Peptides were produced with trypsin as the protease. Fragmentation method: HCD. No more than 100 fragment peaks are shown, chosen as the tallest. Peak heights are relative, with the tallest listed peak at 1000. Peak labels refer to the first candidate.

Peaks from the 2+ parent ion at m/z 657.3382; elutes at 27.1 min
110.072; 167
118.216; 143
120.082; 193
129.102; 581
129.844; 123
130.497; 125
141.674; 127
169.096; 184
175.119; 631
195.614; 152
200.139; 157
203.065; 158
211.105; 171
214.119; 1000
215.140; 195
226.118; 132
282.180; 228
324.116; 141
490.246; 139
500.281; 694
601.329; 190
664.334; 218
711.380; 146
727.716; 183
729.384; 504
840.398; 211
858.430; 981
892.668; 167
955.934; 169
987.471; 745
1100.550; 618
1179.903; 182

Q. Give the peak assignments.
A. 175.12: y1 | 214.12: b2 | 500.28: y4 | 601.33: y5 | 711.38: y6-H2O | 729.38: y6 | 858.43: y7 | 987.47: y8 | 1100.55: y9

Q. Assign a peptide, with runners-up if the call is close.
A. VNLEEQTPVER
Estimated confidence: 99%